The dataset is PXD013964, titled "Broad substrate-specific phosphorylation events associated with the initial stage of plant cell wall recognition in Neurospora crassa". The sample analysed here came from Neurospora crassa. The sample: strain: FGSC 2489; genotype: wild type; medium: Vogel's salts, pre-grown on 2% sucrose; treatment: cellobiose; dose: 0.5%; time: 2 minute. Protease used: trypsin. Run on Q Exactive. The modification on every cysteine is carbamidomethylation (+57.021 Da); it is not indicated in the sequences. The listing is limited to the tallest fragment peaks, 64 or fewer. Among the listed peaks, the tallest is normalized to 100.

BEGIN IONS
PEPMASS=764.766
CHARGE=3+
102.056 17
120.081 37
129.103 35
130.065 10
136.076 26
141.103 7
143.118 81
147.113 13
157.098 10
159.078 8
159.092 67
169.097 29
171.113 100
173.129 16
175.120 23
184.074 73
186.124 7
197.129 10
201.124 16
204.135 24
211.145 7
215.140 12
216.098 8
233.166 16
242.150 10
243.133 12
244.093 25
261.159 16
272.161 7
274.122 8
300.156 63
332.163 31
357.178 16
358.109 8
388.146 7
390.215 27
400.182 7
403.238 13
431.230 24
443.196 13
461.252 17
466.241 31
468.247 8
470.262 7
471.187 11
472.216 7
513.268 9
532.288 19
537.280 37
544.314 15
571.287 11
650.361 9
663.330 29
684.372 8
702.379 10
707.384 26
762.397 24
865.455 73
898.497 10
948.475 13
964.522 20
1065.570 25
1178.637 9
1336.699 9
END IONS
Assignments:
  175.12 y1 +R
  466.24 y4 +GYA
  537.28 y5 +A
  650.36 y6 +I
  707.38 y7 +G
  865.46 y9 +TG
  964.52 y10 +V
  1065.57 y11 +T
  171.11 b2 +GL
  300.16 b3 +E
  143.12 a2
  272.16 a3
  216.10 internal TGG
  242.15 internal GIA
  332.16 internal PAY
  431.23 internal PAYV
  544.31 internal PAYVL
  102.06 imm. E
  136.08 imm. Y
Top hit: GLELPAYVLSALTVTGGIAGYAR (probable)
Modified residues: none
Monoisotopic mass: 2291.2525 Da
Explained intensity: 45%
Backbone bonds with an ion: 10 of 22
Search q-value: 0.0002
Protein match: Uncharacterized protein (NCU09251, Q7SF59)
Position in protein: 2-24
Residues whose order the peaks leave open: G1-L2, L4-L12, T15-G16, G20-A22